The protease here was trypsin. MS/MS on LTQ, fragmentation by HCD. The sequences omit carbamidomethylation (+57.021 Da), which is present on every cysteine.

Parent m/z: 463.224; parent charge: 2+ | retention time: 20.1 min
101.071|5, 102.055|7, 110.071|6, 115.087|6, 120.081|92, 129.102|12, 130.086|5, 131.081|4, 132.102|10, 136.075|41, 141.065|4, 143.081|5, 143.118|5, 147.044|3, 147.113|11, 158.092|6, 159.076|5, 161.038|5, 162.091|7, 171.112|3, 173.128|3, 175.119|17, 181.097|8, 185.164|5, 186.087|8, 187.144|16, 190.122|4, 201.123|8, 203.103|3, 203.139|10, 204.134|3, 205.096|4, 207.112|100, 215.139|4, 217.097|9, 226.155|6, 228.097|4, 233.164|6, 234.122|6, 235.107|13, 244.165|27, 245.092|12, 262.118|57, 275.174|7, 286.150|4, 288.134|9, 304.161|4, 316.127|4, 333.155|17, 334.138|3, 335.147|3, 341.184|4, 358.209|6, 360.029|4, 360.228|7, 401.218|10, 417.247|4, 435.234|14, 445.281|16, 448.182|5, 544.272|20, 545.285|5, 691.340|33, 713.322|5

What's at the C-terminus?
Lysine, K.

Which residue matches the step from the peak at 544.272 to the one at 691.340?
The spacing of 147.068 matches phenylalanine (F), whose residue mass is 147.068.

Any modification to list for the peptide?
Negative.

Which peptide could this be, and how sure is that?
{"SFFGENPK": "99%"}

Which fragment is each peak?
y1 +K 147.113
y2 +P 244.165
y3 +N 358.209
y5 +GE 544.272
y6 +F 691.340
b2 +SF 235.107
y1-18 129.102
y1-17 130.086
y2-18 226.155
y3-17 341.184
b2-18 217.097
a2 207.112
int. FG 205.096
int. FGE-18 316.127
int. FGE 334.138
int. FGEN 448.182
immonium E 102.055
immonium F 120.081